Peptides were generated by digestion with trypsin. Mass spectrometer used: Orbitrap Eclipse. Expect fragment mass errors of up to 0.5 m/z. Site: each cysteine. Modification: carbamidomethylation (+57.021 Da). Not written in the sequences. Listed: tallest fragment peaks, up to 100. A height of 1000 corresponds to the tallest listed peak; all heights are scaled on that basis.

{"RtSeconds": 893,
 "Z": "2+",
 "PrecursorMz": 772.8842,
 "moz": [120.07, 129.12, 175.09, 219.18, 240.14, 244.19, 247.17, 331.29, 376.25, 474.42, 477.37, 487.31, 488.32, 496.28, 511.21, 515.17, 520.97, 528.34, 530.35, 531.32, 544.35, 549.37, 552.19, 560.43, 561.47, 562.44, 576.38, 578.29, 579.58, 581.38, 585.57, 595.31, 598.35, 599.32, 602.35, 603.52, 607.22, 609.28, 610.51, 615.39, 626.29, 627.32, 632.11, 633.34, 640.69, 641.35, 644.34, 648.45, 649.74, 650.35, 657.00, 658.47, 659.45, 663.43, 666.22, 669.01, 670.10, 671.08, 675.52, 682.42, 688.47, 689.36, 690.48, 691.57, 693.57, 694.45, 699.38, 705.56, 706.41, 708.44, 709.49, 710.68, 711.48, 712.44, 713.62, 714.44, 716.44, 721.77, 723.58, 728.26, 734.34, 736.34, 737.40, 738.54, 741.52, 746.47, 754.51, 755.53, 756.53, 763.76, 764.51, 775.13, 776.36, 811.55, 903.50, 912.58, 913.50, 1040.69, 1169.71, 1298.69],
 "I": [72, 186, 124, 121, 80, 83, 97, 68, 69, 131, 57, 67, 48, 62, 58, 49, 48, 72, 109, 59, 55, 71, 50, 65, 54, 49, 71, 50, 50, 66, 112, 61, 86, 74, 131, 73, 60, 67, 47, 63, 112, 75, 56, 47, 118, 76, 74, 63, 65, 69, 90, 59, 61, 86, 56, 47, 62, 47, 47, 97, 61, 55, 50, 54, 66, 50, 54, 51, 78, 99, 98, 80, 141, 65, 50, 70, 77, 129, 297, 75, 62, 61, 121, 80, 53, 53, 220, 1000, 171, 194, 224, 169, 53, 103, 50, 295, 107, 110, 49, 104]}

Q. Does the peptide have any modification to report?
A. Modifications to report: none.

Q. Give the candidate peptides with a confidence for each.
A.
1. VFEEKTESEKYR | 0.99

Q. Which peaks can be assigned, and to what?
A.
ion	m/z
y1	175.09
a2	219.18
b2	247.17
b3	376.25
a4	477.37
b4-18	487.31
y9(2+)	585.57
b5-18	615.39
y5	682.42
b6-18	716.44
y11(2+)	723.58
y6	811.55
y7	912.58
y7 isotope	913.50
y8	1040.69
y9	1169.71
y10	1298.69

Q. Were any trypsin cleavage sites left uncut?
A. 2, on the C-terminal side of K5 and K10.